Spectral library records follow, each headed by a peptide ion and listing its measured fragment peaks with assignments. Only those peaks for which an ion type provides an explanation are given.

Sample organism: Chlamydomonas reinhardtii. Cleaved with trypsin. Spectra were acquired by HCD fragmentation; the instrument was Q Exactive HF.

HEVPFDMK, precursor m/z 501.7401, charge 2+
104.053 24 Imm-M
110.072 100 Imm-H
120.081 88 Imm-F
129.102 51 y1-H2O
130.086 32 y1-NH3
147.113 50 y1
197.128 7 int(VP)
239.114 20 a2
249.098 12 b2-H2O
260.142 6 y2-H2O
267.109 59 b2
278.153 50 y2
348.167 48 b3-H2O
360.155 35 int(PFD)
366.178 44 b3
393.179 9 y3
459.223 10 int(VPFD)
491.194 5 int(PFDM)
637.302 22 y5
719.349 6 y6-NH3
725.325 16 b6
736.373 10 y6
865.409 6 y7
Posterior probability: 99%

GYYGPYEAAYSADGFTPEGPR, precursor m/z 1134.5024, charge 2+
136.076 100 Imm-Y
175.119 23 y1
193.097 18 a2
221.092 14 b2
272.171 18 y2
318.144 34 int(YGP)
329.193 56 y3
384.153 17 b3
390.167 32 int(PYE)
441.176 13 b4
447.189 19 int(GPYE)
461.202 21 int(PYEA)
555.288 67 y5
656.334 35 y6
860.425 84 y8
975.444 23 y9
1046.492 39 y10
1296.590 85 y12
1367.626 75 y13
1438.662 53 y14
1567.682 27 y15
Posterior probability: 99%

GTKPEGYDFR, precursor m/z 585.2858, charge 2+
112.087 2 Imm-R-NH3
120.081 12 Imm-F
131.081 5 a2
141.066 2 b2-H2O
158.092 6 y1-NH3
159.076 4 b2
175.119 42 y1
199.108 5 int(PE-CO)
212.139 3 int(TK-H2O)
226.156 2 int(KP)
227.102 6 int(PE)
230.150 7 int(TK)
269.160 7 b3-H2O
305.162 4 y2-NH3
322.187 88 y2
327.203 10 int(TKP)
442.201 7 y7++
506.249 6 y8++
562.214 10 int(PEGYD)
657.299 20 y5
786.341 9 y6
848.380 3 b8
883.394 100 y7
Posterior probability: 99%